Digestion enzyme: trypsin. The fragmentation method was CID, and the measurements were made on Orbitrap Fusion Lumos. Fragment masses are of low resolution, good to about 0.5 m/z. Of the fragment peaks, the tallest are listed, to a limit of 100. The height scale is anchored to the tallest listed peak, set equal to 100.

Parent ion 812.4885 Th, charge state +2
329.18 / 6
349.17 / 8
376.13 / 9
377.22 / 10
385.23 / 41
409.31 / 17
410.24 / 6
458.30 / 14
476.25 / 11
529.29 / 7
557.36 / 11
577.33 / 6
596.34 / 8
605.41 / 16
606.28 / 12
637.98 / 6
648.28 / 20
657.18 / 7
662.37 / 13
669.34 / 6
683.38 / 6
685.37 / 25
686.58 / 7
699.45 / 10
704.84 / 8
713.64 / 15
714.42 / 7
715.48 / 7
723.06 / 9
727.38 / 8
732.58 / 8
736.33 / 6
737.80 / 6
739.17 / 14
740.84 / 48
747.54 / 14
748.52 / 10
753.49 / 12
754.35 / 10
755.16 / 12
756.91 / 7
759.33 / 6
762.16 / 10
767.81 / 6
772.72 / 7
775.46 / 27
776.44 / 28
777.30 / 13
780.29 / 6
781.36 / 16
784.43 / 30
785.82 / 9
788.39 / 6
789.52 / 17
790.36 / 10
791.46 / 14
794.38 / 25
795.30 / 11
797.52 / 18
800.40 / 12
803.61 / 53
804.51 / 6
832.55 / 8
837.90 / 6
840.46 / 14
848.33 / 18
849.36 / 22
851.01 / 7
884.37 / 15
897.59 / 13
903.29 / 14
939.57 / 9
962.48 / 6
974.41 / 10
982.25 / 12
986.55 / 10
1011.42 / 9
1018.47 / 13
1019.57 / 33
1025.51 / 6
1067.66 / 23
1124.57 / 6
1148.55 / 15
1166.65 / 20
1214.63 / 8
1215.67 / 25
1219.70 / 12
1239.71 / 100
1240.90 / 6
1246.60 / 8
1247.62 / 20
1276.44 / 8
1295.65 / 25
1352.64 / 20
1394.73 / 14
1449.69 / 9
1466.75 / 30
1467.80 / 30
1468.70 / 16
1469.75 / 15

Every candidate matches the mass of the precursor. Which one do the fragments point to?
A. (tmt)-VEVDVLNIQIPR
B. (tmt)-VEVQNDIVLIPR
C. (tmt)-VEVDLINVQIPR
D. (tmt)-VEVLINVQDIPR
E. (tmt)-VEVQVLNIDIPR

Final answer: E, (tmt)-VEVQVLNIDIPR. Matched b and y ion counts: 13 for A, 13 for B, 12 for C, 14 for D and 19 for E.

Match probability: 0.99
Labelled peaks: 1239.71 is b9 | 803.61 is p-H2O(2+) | 385.23 is y3 | 784.43 is b5 | 685.37 is b4 | 1295.65 is y11 | 1067.66 is y9 | 1166.65 is y10 | 648.28 is y11(2+) | 1352.64 is b10 | 458.30 is b2 | 840.46 is y7 | 897.59 is b6 | 557.36 is b3 | 1011.42 is b7 | 1449.69 is b11 | 939.57 is y8 | 596.34 is y5-NH3 | 727.38 is y6 | 529.29 is a3 | 1240.90 is b9+i | 329.18 is b1 | 1124.57 is b8